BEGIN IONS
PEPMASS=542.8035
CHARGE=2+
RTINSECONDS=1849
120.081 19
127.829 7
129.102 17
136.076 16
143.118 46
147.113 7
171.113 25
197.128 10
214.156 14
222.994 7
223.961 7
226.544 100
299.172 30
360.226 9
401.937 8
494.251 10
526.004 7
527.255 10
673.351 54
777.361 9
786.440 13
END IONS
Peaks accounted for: y1-H2O at 129.102, a2 at 143.118, y1 at 147.113, b2 at 171.113, b3 at 299.172, y3 at 360.226, y6 at 673.351, y7 at 786.440
Hits:
* AVQIPTDNVK [99%]
Error: +0.0 ppm
Bonds covered: 5 of 9
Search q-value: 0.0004
Neutral mass: 1083.592 Da
Stretches of unproven order: A1-V2, P5-D7, N8-V9

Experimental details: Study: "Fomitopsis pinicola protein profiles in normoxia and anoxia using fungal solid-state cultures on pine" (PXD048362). Taxon: Fomitopsis pinicola. Proteolytic enzyme: trypsin. The mass spectrometer used for acquisition was Orbitrap Exploris 480.